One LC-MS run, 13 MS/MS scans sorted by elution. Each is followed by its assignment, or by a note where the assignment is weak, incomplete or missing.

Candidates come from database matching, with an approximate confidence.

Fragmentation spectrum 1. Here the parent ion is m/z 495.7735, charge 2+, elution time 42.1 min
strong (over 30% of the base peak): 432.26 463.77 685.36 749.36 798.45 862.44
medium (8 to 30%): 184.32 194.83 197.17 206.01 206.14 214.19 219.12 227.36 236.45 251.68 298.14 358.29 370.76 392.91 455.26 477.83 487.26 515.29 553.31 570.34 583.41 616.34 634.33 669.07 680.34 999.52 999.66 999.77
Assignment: none found

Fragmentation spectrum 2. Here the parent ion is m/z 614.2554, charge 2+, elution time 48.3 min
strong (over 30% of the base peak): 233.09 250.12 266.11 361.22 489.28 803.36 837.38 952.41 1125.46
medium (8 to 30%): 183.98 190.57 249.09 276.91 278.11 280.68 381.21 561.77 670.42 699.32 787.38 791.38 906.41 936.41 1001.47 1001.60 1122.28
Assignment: unknown

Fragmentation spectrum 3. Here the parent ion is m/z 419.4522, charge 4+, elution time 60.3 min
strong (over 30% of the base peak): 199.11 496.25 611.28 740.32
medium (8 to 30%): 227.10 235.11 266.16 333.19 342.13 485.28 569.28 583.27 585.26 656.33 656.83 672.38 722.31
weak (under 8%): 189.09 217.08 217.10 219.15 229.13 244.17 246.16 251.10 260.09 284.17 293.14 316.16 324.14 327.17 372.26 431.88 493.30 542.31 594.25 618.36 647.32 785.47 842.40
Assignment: TDFPTRDDEKWHK (prob. 75%)
Interpreted peaks: {"a2": 189.09, "b2": 217.08, "y2-H2O": 266.16, "y2": 284.17, "y10-H2O²⁺": 647.32, "y10²⁺": 656.33, "y10²⁺ iso1": 656.83, "y6": 842.40}

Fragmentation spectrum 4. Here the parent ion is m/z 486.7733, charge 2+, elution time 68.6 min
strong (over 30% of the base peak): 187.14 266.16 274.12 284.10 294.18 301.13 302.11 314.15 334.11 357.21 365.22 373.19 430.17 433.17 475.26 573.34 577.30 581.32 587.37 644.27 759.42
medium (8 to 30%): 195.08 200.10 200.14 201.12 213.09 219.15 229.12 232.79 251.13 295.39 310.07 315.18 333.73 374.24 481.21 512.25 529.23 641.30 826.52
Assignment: unidentified

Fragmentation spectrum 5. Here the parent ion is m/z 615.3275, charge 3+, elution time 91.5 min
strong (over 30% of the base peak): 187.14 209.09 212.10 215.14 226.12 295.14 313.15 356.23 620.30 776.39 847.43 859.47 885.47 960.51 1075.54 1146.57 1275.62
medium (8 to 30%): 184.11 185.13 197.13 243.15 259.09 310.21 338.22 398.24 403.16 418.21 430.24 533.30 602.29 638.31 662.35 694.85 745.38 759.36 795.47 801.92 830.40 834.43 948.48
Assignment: no confident match
Several fragments fit a peptide of similar m/z: NKLTIEADIANETKER/3 at m/z 615.66, with b2 243.15, b3 356.23, y4 533.30, y5 662.35, y6 776.39, y7 847.43, b8 885.47, y8 960.51, y9 1075.54, y10 1146.57, y11 1275.62

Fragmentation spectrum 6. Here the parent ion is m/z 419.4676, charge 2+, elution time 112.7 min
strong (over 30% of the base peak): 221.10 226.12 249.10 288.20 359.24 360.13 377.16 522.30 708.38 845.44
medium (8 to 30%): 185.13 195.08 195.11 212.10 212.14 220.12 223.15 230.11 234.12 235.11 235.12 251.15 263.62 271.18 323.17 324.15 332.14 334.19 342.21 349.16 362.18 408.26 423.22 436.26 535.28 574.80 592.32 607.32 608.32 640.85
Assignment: no confident match

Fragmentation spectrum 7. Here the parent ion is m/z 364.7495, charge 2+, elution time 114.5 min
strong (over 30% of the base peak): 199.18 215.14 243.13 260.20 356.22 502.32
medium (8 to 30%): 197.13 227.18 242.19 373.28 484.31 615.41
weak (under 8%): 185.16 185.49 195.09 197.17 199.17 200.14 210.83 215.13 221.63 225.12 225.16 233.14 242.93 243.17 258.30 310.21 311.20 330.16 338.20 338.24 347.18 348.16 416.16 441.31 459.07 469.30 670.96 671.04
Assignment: none found

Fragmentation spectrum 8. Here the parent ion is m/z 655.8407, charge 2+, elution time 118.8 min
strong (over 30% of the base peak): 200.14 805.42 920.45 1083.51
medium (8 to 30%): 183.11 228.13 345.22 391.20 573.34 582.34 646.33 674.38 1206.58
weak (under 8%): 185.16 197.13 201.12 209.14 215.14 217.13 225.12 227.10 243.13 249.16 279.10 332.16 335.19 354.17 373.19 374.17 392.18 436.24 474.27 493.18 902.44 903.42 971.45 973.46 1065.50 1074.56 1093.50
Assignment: unknown
Several fragments fit a peptide of similar m/z: NLYDMTVEGIR/2 at m/z 655.82, with b2 228.13, y3 345.22, b3 391.20, y4 474.27, y5 573.34, y6 674.38, y7 805.42, y8 920.45, y9 1083.51

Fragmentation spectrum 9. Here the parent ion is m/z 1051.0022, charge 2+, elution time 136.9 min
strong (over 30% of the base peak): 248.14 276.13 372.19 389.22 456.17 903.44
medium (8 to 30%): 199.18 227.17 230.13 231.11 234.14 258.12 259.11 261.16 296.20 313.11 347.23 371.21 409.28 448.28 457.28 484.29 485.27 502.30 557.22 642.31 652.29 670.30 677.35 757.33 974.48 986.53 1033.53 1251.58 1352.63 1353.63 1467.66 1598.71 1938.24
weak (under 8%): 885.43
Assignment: unassigned
Several fragments fit a peptide of similar m/z: QFLLMDTGGYAPENDTLSK/2 at m/z 1050.50, with y2 234.14, b2 276.13, y3 347.23, b3 389.22, y4 448.28, b4 502.30, y6 677.35, y8 903.44, y9 974.48, y12 1251.58, y13 1352.63, y14 1467.66

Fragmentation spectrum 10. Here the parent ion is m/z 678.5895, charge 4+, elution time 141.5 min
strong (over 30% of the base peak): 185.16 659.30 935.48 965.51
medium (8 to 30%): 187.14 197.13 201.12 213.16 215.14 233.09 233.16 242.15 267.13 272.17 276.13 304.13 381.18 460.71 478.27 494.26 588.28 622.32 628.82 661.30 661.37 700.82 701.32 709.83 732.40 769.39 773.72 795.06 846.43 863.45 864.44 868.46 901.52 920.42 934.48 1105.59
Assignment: no reliable match

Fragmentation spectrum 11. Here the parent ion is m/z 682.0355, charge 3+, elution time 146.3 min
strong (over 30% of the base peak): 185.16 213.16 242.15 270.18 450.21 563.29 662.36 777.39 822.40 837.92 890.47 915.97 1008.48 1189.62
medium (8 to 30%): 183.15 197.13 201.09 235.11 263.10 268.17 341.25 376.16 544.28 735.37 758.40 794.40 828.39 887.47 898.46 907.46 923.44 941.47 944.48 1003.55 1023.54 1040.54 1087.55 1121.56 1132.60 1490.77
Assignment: no confident match
Several fragments fit a peptide of similar m/z: AVALWSALM[+15.9949]EAGK/2 at m/z 681.86, with b3 242.15, y7 735.37, y8 822.40, y9 1008.48, y10 1121.56

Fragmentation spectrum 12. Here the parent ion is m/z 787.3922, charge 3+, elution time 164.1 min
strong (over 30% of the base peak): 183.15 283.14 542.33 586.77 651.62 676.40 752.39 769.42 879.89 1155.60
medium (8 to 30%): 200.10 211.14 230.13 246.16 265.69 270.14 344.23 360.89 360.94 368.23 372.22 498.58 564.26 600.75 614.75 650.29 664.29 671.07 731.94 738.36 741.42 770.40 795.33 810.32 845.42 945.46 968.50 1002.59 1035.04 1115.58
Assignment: no peptide assigned

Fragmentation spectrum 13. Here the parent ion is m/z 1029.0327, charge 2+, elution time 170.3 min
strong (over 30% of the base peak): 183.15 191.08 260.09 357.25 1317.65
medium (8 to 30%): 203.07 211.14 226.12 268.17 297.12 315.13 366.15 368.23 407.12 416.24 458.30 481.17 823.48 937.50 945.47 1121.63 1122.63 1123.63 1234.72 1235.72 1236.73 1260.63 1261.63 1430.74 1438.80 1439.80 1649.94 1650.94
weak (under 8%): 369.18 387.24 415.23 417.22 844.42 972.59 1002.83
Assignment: unassigned

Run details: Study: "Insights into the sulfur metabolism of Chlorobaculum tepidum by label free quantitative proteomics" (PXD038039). This one is from Chlorobaculum tepidum TLS. The sample: material: whole cell lysate; time: 20 hours post incubation. Proteins were subjected to digestion with trypsin. Fragmentation: HCD.